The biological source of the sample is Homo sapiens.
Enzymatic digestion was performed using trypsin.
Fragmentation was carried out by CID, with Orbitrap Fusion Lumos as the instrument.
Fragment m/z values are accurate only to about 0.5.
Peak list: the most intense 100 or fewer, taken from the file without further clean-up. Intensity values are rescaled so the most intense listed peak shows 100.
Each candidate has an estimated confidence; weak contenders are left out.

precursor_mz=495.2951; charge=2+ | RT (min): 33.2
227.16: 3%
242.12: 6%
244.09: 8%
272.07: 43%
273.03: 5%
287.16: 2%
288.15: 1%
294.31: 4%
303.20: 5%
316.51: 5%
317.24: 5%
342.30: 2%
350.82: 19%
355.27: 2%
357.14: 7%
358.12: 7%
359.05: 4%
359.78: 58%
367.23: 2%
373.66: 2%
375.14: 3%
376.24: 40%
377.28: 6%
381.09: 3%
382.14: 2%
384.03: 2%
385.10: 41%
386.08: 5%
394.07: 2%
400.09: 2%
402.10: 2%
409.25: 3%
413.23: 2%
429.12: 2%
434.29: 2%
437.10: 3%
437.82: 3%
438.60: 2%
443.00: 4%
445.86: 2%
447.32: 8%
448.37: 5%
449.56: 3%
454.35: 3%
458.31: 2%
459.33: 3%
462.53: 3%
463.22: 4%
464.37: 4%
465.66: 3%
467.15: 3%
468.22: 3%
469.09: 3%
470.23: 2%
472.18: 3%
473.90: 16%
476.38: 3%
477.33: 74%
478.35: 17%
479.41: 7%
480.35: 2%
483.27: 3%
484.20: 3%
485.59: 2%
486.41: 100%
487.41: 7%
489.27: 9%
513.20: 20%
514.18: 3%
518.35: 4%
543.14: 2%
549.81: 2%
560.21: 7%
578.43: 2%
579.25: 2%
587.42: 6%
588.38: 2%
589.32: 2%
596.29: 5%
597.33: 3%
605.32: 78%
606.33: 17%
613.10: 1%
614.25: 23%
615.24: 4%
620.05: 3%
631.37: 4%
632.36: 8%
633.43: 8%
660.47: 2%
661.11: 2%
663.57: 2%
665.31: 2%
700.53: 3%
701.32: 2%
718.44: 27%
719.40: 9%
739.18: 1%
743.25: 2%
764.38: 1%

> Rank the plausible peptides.
#1 DGVIQTK[TMT6plex] - 99%

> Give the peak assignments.
376.24  y1 +K[TMT6plex]
477.33  y2 +T
605.32  y3 +Q
718.44  y4 +I
359.78  y4 2+
272.07  b3 +DGV
385.10  b4 +I
513.20  b5 +Q
614.25  b6 +T
350.82  y4-H2O 2+
367.23  b4-H2O
596.29  b6-H2O
244.09  a3
486.41  precursor-H2O 2+
377.28  y1 13C
386.08  b4 13C
478.35  y2 13C
514.18  b5 13C
606.33  y3 13C
615.24  b6 13C
719.40  y4 13C

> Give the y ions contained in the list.
y1, y2, y3 and y4.